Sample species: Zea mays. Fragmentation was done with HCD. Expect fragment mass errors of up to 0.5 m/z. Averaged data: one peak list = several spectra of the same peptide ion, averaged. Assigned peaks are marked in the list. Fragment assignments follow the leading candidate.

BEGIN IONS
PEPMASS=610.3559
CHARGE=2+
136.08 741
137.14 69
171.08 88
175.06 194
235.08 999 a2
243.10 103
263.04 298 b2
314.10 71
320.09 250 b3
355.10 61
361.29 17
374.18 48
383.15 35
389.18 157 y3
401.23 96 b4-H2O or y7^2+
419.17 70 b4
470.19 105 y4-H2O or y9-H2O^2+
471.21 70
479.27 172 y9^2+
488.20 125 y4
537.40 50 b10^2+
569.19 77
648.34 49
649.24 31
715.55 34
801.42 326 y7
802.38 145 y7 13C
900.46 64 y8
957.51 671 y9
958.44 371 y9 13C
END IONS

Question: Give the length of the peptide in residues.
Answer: 11 residues in total.

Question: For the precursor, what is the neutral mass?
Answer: (m/z − 1.00728) × 2 = 1218.697 Da.

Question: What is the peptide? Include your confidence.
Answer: YVGVVDVVNKK
Est. probability: 0.99

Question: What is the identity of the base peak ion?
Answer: m/z 235.08 is assigned as a2, that is, the first 2 residues (YV), charge 1+, minus CO.